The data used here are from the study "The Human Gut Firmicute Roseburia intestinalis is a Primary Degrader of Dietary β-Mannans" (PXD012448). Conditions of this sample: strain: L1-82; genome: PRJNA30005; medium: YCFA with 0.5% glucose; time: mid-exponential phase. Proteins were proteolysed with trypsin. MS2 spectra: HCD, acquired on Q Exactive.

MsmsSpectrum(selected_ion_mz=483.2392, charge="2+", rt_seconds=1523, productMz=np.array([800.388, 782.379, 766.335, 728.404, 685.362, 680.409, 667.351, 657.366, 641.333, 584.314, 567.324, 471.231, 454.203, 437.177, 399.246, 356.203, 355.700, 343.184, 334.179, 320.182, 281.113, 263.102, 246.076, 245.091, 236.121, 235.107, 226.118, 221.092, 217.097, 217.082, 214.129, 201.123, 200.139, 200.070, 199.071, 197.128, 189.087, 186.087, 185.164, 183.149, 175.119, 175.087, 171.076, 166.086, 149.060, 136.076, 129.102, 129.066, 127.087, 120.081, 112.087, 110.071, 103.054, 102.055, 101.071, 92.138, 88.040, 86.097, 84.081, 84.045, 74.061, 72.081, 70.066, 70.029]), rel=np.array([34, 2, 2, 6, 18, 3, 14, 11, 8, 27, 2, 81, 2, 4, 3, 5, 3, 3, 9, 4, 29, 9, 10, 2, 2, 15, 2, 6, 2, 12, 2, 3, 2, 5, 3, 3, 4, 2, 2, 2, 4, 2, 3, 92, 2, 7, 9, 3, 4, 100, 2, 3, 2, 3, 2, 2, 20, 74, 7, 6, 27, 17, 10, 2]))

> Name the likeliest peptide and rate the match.
[+57.0215]-RAADLTDF (0.85)

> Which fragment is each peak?
74.061	immonium T
86.097	immonium L/I
88.040	immonium D
112.087	immonium R-NH3
120.081	immonium F
166.086	y1
189.087	int. TD-CO
199.071	int. TD-H2O
214.129	b1
217.082	int. TD
236.121	b4 2+
263.102	y2-H2O
281.113	y2
334.179	b6-H2O 2+
343.184	b6 2+
356.203	b3
454.203	b4-NH3
471.231	b4
584.314	b5
657.366	a6
667.351	b6-H2O
685.362	b6
782.379	b7-H2O
800.388	b7

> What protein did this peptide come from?
short-chain-enoyl-CoA hydratase (crt, C7G753), residues 260 to 267.